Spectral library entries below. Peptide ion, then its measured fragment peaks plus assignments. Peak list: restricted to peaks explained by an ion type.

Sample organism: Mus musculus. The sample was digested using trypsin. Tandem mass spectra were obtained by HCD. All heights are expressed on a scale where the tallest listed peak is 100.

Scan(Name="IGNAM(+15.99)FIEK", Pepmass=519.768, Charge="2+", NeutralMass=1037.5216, peak_list={120.081: (12, "F immonium"), 129.103: (27, "y1-H2O"), 130.087: (15, "y1-NH3"), 143.119: (20, "a2"), 147.113: (25, "y1"), 171.114: (37, "b2"), 258.146: (17, "y2-H2O"), 276.157: (16, "y2"), 285.157: (13, "b3"), 333.125: (8, "internal-NAM(+15.99)"), 366.150: (7, "internal-AM(+15.99)F"), 389.241: (14, "y3"), 390.146: (8, "internal-GNAM(+15.99)"), 480.194: (6, "internal-NAM(+15.99)F"), 536.310: (22, "y4"), 586.301: (8, "b6-CH4SO"), 619.349: (10, "y5-CH4SO"), 633.273: (8, "b6-NH3"), 650.299: (8, "b6"), 683.346: (18, "y5"), 690.385: (15, "y6-CH4SO"), 754.384: (22, "y6"), 804.429: (20, "y7-CH4SO"), 861.451: (73, "y8-CH4SO"), 868.428: (22, "y7"), 908.424: (14, "y8-NH3"), 925.449: (100, "y8")})
Confidence: 0.99

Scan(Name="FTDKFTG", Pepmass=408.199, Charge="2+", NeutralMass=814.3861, peak_list={120.081: (100, "F immonium"), 159.076: (1, "y2-H2O"), 177.087: (4, "y2"), 221.128: (12, "a2"), 244.129: (6, "internal-DK"), 249.123: (5, "b2"), 306.145: (1, "y3-H2O"), 324.155: (1, "y3"), 327.166: (3, "internal-TDK-H2O"), 345.176: (4, "internal-TDK"), 391.197: (4, "internal-DKF"), 452.250: (3, "y4"), 464.250: (2, "a4"), 474.234: (5, "b4-H2O"), 492.245: (12, "b4"), 549.265: (2, "y5-H2O"), 567.274: (4, "y5"), 639.313: (1, "b5"), 650.319: (2, "y6-H2O"), 668.324: (6, "y6")})
Confidence: 0.99